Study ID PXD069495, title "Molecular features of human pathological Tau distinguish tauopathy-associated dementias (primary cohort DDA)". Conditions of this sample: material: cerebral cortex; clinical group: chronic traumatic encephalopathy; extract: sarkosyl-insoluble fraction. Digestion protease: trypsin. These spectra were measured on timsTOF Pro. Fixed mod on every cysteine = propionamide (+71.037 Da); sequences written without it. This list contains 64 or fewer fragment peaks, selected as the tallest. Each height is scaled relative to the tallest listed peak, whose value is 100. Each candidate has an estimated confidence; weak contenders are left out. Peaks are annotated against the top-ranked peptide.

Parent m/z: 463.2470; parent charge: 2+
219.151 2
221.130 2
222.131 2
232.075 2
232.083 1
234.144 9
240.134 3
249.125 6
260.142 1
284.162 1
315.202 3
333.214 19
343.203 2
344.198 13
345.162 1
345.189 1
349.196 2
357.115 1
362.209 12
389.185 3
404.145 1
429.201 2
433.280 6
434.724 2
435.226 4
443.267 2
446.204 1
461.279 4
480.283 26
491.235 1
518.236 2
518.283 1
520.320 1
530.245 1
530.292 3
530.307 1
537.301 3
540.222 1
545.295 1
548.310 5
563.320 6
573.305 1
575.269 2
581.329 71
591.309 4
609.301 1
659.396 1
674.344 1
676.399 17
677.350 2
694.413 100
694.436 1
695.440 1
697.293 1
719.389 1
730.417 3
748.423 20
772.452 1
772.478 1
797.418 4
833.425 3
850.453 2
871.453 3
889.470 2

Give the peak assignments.
m/z 234.144: y2+ +SK
m/z 333.214: y3+ +V
m/z 480.283: y4+ +F
m/z 581.329: y5+ +T
m/z 694.413: y6+ +L
m/z 232.075: b2+ +GC
m/z 345.162: b3+ +L
m/z 446.204: b4+ +T
m/z 315.202: y3-H2O+
m/z 563.320: y5-H2O+
m/z 676.399: y6-H2O+
m/z 850.453: y7-H2O+
m/z 575.269: b5-H2O+
m/z 221.130: int(TF-CO)
m/z 249.125: int(TF)
m/z 344.198: int(LTF-H2O)
m/z 362.209: int(LTF)
m/z 389.185: int(CLT)
m/z 435.226: int(TFVS)
m/z 461.279: int(LTFV)

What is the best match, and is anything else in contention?
GCLTFVSK
Probability correct: 99%

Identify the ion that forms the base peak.
The annotation at m/z 694.413 is y6+, which stands for the last 6 residues (LTFVSK), charge 1+.

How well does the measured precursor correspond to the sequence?
theoretical_mz=463.2442; error=+6.0 ppm.

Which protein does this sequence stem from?
Actin-related protein 2/3 complex subunit 1A (ARPC1A, Q92747), residues 278 to 285.

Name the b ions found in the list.
b2, b3 and b4.